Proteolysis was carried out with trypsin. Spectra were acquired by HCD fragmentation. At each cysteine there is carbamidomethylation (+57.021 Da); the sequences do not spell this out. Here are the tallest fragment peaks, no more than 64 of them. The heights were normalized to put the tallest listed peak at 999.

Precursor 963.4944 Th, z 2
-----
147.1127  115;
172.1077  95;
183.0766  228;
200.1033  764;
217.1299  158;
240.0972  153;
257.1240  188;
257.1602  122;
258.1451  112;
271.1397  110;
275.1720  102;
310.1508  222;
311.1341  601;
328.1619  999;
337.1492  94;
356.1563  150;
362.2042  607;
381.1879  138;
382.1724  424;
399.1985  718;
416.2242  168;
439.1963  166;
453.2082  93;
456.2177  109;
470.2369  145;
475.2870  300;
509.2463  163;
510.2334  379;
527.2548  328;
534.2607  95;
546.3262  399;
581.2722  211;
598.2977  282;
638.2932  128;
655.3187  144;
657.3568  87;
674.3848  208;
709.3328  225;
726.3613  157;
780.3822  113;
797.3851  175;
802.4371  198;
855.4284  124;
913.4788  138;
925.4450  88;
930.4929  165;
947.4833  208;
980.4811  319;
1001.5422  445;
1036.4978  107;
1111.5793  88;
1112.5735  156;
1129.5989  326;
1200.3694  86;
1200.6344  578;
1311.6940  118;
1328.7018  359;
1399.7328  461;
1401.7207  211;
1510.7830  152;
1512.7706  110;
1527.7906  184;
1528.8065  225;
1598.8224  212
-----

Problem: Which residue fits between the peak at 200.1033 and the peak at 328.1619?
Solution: The observed gap, 128.0586, agrees with the residue mass of glutamine (Q), 128.0586.

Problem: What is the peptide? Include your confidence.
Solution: AQQAQAQAQAQQQALSQK 99%

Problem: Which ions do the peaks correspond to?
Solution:
| m/z | ion |
|---|---|
| 147.11 | y1 |
| 172.11 | a2 |
| 183.08 | b2-NH3 |
| 200.10 | b2 |
| 257.12 | int QQ |
| 257.16 | y2-H2O |
| 258.15 | y2-NH3 |
| 271.14 | int AQA |
| 275.17 | y2 |
| 310.15 | b3-H2O |
| 311.13 | b3-NH3 |
| 328.16 | b3 |
| 362.20 | y3 |
| 381.19 | b4-H2O |
| 382.17 | b4-NH3 |
| 399.20 | b4 |
| 456.22 | int QQAQ |
| 475.29 | y4 |
| 509.25 | b5-H2O |
| 510.23 | b5-NH3 |
| 527.25 | b5 |
| 546.33 | y5 |
| 581.27 | b6-NH3 |
| 598.30 | b6 |
| 657.36 | y6-NH3 |
| 674.38 | y6 |
| 709.33 | b7-NH3 |
| 726.36 | b7 |
| 797.39 | b8 |
| 802.44 | y7 |
| 855.43 | y16-NH3^2 |
| 913.48 | y8-NH3 |
| 925.45 | b9 |
| 930.49 | y8 |
| 1001.54 | y9 |
| 1111.58 | y10-H2O |
| 1112.57 | y10-NH3 |
| 1129.60 | y10 |
| 1200.63 | y11 |
| 1328.70 | y12 |
| 1399.73 | y13 |
| 1510.78 | y14-NH3 |
| 1527.79 | y14 |
| 1528.81 | y14 iso1 |
| 1598.82 | y15 |

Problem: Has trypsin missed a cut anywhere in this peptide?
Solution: No site was missed.

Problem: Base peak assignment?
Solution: That peak, m/z 328.1619, is b3: the first 3 residues (AQQ), charge 1+.